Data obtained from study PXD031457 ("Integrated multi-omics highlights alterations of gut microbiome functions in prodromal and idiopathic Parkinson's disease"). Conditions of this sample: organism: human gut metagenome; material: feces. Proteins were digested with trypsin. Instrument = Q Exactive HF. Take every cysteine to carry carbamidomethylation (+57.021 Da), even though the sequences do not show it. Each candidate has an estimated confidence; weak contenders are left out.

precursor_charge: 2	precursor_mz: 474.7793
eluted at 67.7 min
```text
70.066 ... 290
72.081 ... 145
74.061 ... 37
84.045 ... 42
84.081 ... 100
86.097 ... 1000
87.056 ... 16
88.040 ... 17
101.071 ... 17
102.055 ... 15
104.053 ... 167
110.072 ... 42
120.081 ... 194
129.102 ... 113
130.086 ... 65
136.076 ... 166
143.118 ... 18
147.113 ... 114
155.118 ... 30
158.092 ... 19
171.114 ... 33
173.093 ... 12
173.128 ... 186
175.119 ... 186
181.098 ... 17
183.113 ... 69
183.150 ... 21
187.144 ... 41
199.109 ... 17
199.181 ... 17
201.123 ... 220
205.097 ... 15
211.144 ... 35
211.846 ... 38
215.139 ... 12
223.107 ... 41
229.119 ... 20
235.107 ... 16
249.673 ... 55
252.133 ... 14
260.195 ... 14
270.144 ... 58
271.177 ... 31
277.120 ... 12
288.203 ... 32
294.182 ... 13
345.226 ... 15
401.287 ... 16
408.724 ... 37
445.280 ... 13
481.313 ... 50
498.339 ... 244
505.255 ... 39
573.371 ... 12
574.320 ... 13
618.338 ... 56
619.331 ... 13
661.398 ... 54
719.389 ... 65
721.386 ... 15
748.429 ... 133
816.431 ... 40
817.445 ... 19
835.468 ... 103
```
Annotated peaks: {"175.119": "y1+", "288.203": "y2+", "401.287": "y3+", "498.339": "y4+", "249.673": "y4++", "661.398": "y5+", "748.429": "y6+", "835.468": "y7+", "201.123": "b2+", "158.092": "y1-NH3+", "271.177": "y2-NH3+", "481.313": "y4-NH3+", "183.113": "b2-H2O+", "270.144": "b3-H2O+", "173.128": "a2+", "183.150": "int PL-CO", "211.144": "int PL", "70.066": "Imm-P", "86.097": "Imm-L/I", "136.076": "Imm-Y"}
Candidate sequences: {"LSSYPLLR": "99%"}
Calculated monoisotopic mass: 947.5440 Da; Backbone bonds with an ion: 7 of 7; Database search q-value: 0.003